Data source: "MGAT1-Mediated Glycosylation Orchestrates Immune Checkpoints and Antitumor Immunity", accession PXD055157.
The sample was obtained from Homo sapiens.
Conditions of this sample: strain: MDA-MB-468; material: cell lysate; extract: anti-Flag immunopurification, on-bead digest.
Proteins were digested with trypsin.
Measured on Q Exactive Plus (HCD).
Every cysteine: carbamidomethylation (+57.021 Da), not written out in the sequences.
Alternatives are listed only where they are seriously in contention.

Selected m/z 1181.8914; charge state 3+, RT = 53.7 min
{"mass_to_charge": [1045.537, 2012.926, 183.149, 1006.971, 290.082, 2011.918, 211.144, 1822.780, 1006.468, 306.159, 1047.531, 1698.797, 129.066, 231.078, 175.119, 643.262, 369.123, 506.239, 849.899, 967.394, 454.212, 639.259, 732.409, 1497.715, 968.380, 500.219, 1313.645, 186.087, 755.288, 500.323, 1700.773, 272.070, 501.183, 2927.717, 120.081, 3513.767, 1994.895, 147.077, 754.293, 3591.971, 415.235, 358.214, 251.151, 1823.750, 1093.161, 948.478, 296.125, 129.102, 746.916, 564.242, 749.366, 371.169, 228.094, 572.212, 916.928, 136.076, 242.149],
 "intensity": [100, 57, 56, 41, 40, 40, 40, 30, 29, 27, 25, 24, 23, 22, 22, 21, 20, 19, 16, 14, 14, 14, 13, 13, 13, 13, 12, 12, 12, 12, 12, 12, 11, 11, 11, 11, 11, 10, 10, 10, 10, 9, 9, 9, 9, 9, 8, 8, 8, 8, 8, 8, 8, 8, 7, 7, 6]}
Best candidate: ECPLFGLSGINASSVPTDGSGPSMHPSELIAEMR, good
Chemical formula: C150H239N41O52S3
Error: +1.2 ppm
Matched intensity: 64%
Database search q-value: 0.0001
Residues the ladder does not order: E1-C2, P3-L4, F5-V15, P16-D18, G19-G21, P22-S23, M24-H25, S27-E28, A31-E32
Peak assignments: 120.08 imm(F), 175.12 y1, 183.15 internal PL-CO, 186.09 internal NA, 211.14 internal PL, 272.07 b2-H2O, 290.08 b2, 306.16 y2, 358.21 internal PLF, 369.12 b3-H2O, 415.24 internal PLFG, 500.22 b4, 506.24 y4, 732.41 y6, 749.37 y13^2, 849.90 y16^2, 948.48 y8, 1006.47 y19^2, 1006.97 y19^2 13C, 1045.54 y9, 1313.65 y11, 1497.72 y13, 1698.80 y16, 1994.90 y19-NH3, 2011.92 y19, 2012.93 y19 13C